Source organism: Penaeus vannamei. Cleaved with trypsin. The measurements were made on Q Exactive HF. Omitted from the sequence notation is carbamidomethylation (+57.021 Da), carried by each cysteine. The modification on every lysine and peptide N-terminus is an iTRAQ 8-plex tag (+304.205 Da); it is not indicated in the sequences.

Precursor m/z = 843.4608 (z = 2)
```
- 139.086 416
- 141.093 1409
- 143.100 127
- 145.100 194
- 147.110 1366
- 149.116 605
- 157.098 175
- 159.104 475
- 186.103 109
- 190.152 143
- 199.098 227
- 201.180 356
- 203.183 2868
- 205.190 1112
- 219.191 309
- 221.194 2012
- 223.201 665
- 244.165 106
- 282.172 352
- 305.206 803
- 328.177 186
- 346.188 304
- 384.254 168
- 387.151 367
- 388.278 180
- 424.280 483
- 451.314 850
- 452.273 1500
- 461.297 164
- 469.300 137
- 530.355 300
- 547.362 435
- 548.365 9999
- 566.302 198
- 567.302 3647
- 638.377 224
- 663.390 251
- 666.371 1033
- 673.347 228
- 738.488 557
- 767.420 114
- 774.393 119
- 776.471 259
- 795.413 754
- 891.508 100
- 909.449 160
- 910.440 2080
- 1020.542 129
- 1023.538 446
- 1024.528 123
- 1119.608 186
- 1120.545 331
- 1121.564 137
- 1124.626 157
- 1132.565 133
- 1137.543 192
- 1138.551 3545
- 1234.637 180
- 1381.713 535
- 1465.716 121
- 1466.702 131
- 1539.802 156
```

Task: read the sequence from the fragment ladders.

The precursor sits at m/z 843.4608 with charge 2+, so the neutral mass is 1684.907 Da.

y series, C-terminal residue first, counted from water plus a proton (19.018):
y1 451.314: +432.296 = K(+304.21)
y2 548.365: +97.051 = P
y3 663.390: +115.025 = D
y4 776.471: +113.081 = L/I
y5 891.508: +115.037 = D
y6 1020.542: +129.034 = E
y7 1119.608: +99.066 = V
y8 1234.637: +115.029 = D
Subtract the last y ion from the whole peptide (MH+): 451.28 = F with the terminal +304.21

b series read N-terminus first; origin at a proton (1.007):
b1 452.273: +451.266 = F with the terminal +304.21
b2 567.302: +115.029 = D
b3 666.371: +99.069 = V
b4 795.413: +129.042 = E
b5 910.440: +115.027 = D
b6 1023.538: +113.098 = L/I
b7 1138.551: +115.013 = D
MH+ minus water minus the last b ion: 529.35 = a gap consistent with K(+304.21) + P

Record: peptide FDVEDIDPK, matched; mass 1684.913 Da, calculated. These steps cannot tell L from I.

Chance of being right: 99%
Assignments:
451.31,y1 +K
548.37,y2 +P
663.39,y3 +D
776.47,y4 +I
891.51,y5 +D
1020.54,y6 +E
1119.61,y7 +V
1234.64,y8 +D
452.27,b1 +F
567.30,b2 +D
666.37,b3 +V
795.41,b4 +E
910.44,b5 +D
1023.54,b6 +I
1138.55,b7 +D
530.36,y2-H2O
1120.55,b7-H2O
424.28,a1
638.38,a3
767.42,a4